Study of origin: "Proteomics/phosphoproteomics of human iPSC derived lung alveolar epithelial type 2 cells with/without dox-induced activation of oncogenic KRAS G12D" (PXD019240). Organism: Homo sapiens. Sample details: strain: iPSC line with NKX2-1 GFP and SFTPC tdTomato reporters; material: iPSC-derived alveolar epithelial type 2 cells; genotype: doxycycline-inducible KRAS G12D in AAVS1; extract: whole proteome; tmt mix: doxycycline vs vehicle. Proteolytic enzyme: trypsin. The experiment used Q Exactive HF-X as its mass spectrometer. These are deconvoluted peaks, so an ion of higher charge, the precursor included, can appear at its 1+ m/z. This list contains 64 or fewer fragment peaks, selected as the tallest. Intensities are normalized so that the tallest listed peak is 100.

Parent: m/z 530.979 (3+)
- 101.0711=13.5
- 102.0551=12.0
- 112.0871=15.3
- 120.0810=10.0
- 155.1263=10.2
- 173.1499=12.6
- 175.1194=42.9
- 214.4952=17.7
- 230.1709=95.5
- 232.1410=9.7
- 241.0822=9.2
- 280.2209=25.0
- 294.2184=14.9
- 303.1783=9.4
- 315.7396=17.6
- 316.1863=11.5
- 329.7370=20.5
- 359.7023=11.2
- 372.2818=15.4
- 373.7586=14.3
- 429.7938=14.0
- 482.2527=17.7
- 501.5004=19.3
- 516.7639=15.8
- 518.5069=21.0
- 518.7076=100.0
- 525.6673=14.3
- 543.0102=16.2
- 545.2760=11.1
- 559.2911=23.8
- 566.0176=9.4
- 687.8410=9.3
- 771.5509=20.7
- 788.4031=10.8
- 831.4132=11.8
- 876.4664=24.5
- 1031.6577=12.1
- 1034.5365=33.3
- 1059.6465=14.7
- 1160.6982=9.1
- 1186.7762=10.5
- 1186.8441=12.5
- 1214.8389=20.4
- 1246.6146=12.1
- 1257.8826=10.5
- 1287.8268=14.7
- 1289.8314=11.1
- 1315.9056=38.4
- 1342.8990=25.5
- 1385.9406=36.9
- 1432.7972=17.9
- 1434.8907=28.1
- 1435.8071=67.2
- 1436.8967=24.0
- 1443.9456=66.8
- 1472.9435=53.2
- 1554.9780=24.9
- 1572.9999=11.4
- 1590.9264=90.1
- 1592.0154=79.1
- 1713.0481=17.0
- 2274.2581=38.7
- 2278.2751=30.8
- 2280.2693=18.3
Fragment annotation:
175.1194: y1
303.1783: y2
1059.6465: b5
1160.6982: b6
1590.9264: p
101.0711: imm. Q
102.0551: imm. E
112.0871: imm. R-17
230.1709: cleaved tag
Leading candidate: [+229.1629]-TLEK[+229.1629]ETQQR
Confidence in the match: probable
Theoretical neutral mass: 1589.9143 Da; Explained intensity: 19%; Bonds covered: 4 of 8; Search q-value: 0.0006; Stretches of unproven order: T1-E5